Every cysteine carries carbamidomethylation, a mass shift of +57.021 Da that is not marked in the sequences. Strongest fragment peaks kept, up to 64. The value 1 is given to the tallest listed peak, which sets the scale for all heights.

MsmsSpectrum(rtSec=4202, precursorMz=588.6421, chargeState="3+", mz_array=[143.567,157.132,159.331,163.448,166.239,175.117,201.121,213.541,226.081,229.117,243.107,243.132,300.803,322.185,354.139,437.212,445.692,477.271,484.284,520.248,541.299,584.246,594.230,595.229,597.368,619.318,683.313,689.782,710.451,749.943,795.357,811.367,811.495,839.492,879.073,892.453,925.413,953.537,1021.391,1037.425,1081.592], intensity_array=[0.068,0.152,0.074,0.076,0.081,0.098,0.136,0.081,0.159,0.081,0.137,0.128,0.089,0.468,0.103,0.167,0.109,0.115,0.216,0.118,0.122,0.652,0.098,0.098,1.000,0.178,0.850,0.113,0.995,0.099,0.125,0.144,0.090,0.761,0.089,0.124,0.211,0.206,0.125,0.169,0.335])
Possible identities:
* IRVDIIENQVM(ox)DFR (99%)
Mods: oxidation on M11 | Molecular formula: C76H126N22O24S | Calculated mass: 1762.9036 Da | Precursor mass error: +0.5 ppm | Matched intensity: 80% | Bonds covered: 10 of 13 | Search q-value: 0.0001 | Species: Homo sapiens | Observed mass: 1762.904 Da
Interpreted peaks:
mz,ion
175.117,y1
201.121,internal DI-CO
229.117,internal DI
243.107,internal NQ
243.132,internal IE
322.185,y2
437.212,y3
477.271,b8++
484.284,b4
520.248,y4-CH4SO
541.299,b9++
584.246,y4
597.368,b5
619.318,y5-CH4SO
683.313,y5
710.451,b6
811.367,y6
811.495,a7
839.492,b7
925.413,y7
953.537,b8
1037.425,y8-NH3
1081.592,b9

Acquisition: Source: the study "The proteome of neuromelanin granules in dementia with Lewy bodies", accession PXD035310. Species: Homo sapiens. Protease used: trypsin. Fragmentation was carried out by HCD, with Orbitrap Fusion Lumos as the instrument.